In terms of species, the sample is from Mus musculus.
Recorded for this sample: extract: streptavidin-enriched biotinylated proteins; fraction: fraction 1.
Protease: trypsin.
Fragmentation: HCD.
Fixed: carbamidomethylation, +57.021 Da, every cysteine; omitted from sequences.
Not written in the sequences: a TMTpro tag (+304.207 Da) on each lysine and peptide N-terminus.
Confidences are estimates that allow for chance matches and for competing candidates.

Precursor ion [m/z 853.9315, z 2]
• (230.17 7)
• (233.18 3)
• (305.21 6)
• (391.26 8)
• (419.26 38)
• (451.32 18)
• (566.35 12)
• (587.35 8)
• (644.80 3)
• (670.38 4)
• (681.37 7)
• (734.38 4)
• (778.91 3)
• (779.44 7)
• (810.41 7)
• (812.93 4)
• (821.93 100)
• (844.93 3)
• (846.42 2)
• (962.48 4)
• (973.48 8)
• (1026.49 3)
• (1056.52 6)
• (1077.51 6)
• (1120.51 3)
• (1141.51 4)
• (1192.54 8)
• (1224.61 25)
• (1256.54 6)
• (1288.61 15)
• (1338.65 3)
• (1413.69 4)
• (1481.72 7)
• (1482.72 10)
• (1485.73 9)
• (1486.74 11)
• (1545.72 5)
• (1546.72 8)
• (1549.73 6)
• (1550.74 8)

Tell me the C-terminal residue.
That is lysine (K).

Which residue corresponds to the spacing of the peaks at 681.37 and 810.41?
The observed gap, 129.04, agrees with the residue mass of glutamate (E), 129.04.

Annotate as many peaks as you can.
821.93 [prec-CH4SO 2+]; 419.26 [b1]; 1224.61 [y8-CH4SO]; 451.32 [y1]; 1288.61 [y8]; 566.35 [y2]; 587.35 [b3]; 973.48 [y5]; 391.26 [a1]; 1192.54 [b8-CH4SO]; 681.37 [y3]; 810.41 [y4]; 1256.54 [b8]; 305.21 [whole tag]; 1056.52 [y6-CH4SO]; 1077.51 [b7-CH4SO]; 670.38 [b4-CH4SO]; 962.48 [b6-CH4SO]; 1141.51 [b7]; 734.38 [b4]; 1120.51 [y6]; 844.93 [prec-H2O 2+]; 1026.49 [b6]; 644.80 [y8 2+]

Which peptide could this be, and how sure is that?
NPAM[Oxidation]YEN[Deamidated]DK (firm, 99%)

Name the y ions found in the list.
y1, y2, y3, y4, y5, y6 and y8.

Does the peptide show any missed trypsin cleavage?
No, none.

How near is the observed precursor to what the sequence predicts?
Taking 853.9312 as the calculated m/z, the error equals +0.4 ppm.